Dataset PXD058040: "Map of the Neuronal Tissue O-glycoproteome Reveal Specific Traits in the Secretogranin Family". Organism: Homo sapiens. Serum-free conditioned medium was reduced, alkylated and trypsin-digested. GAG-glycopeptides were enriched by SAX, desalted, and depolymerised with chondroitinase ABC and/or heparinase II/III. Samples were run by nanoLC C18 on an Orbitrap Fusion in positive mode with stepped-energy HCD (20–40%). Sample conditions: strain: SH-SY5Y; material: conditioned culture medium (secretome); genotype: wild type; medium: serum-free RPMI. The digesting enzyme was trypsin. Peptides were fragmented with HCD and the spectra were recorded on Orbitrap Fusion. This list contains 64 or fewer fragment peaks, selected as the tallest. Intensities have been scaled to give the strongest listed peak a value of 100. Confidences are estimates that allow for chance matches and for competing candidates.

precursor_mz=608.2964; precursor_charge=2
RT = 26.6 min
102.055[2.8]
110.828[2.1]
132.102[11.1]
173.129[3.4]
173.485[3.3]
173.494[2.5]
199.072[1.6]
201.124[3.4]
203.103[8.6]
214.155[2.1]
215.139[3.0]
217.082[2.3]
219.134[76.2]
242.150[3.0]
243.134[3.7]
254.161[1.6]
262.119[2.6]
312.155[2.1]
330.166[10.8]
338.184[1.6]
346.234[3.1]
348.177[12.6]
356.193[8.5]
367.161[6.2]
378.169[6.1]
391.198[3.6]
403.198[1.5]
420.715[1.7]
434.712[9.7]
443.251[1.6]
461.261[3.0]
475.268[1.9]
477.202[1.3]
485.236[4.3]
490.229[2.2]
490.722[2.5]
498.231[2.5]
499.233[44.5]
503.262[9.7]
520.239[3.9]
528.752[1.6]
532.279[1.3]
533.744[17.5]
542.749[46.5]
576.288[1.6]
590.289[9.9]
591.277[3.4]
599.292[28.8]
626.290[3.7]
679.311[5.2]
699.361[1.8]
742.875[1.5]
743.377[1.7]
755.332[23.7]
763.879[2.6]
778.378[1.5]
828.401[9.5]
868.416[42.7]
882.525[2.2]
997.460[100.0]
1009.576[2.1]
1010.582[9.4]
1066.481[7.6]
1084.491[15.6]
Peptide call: RPEDQELESL, 99%
Formula: C50H82N14O21; Theoretical neutral mass: 1214.5779 Da; Precursor error: +0.3 ppm; Cleavages seen: 7 of 9; Measured neutral mass: 1214.578 Da
Matched peaks: 997.460 is b8, 219.134 is y2, 542.749 is b9^2+, 499.233 is b8^2+, 868.416 is b7, 599.292 is precursor-18^2+, 755.332 is b6, 533.744 is b9-18^2+, 1084.491 is b9, 348.177 is y3, 132.102 is y1, 330.166 is y3-18, 434.712 is b7^2+, 1066.481 is b9-18, 378.169 is b6^2+, 626.290 is b5, 243.134 is internal EL, 201.124 is y2-18, 215.139 is internal EL-28, 461.261 is y4, 102.055 is immonium E, 498.231 is b4, 490.722 is b8-17^2+, 217.082 is internal ES, 490.229 is b8-18^2+, 254.161 is b2, 199.072 is internal ES-18, 443.251 is y4-18